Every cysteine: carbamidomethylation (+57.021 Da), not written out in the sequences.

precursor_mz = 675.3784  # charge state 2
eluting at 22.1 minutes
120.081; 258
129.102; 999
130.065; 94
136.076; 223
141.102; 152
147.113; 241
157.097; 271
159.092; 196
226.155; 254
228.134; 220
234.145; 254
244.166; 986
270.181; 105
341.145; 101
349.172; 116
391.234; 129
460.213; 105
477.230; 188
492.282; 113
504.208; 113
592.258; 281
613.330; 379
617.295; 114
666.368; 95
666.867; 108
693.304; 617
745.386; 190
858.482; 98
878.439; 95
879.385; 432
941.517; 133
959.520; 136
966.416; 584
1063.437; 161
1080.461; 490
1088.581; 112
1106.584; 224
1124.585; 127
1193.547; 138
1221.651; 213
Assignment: KPNEYIITFPK
How sure: confident, 99%
Theoretical neutral mass: 1348.7391 Da
Matched intensity: 48%
Bonds covered: 7 of 10
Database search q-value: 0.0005
Protein's organism: Saccharomyces cerevisiae
Observed mass: 1348.742 Da
Cleavage: one end was not made by the enzyme
What each peak is: immonium F 120.081 | y1-H2O 129.102 | immonium Y 136.076 | y1 147.113 | b2 226.155 | y2 244.166 | internal PNE 341.145 | y3 391.234 | y4 492.282 | internal PNEY 504.208 | internal PNEYI 617.295 | precursor-H2O^2 666.368 | precursor-NH3^2 666.867 | b6 745.386 | b8-H2O 941.517 | b8 959.520 | b9-H2O 1088.581 | b9 1106.584 | y10 1221.651

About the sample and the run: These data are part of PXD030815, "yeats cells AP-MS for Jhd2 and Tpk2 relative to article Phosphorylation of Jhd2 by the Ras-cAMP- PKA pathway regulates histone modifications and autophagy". Biological source: Saccharomyces cerevisiae. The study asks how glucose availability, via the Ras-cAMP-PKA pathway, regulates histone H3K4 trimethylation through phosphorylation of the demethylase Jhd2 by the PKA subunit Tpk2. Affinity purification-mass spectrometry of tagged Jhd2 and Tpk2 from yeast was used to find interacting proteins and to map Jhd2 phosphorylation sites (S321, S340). The sample: material: affinity-purified protein complexes from cell lysate; medium: YPD rich medium; time: grown to OD600 1.0; extract: anti-FLAG or IgG bead affinity purification, on-bead trypsin digest. Proteins were proteolysed with trypsin. Measured on Q Exactive HF (HCD).